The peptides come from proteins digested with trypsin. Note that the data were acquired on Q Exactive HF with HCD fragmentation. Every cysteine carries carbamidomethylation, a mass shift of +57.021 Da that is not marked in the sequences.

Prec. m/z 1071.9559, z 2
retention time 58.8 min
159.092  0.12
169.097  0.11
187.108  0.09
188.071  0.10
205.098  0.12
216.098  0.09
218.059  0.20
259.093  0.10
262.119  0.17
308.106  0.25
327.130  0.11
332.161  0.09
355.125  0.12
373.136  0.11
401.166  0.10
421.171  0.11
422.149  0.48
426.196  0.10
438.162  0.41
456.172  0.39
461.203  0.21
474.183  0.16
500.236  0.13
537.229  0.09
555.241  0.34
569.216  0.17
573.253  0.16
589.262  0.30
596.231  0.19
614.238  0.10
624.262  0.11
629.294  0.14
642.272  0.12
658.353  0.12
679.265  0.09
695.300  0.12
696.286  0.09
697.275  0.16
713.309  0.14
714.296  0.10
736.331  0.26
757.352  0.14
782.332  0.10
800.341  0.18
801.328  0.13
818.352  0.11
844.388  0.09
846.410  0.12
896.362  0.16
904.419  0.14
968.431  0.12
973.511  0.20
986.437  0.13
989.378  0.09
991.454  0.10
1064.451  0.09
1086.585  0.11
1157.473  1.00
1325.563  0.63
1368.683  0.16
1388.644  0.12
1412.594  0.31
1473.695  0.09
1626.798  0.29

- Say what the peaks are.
  y1 205.098
y2 262.119
y3 422.149
y4 569.216
y5 697.275
y7 989.378
y9 1157.473
y11 1325.563
y12 1412.594
b2 259.093
b3 373.136
b4 474.183
b5 573.253
b8 818.352
b10 986.437
b3-H2O 355.125
b4-H2O 456.172
b5-H2O 555.241
b6-H2O 642.272
b7-H2O 713.309
b7-NH3 714.296
b8-H2O 800.341
b8-NH3 801.328
b10-H2O 968.431
int. PA 169.097
int. VS 187.108
int. NT 216.098
int. CG 218.059
int. FC 308.106
int. PAY 332.161
int. YEQ 421.171
int. PAYE 461.203
int. PAYEQ 589.262
int. PAPAYE 629.294
int. PAYEQF 736.331
imm(W) 159.092

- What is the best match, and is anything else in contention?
  EENTVSASPAPAYEQFCGW, probability 99%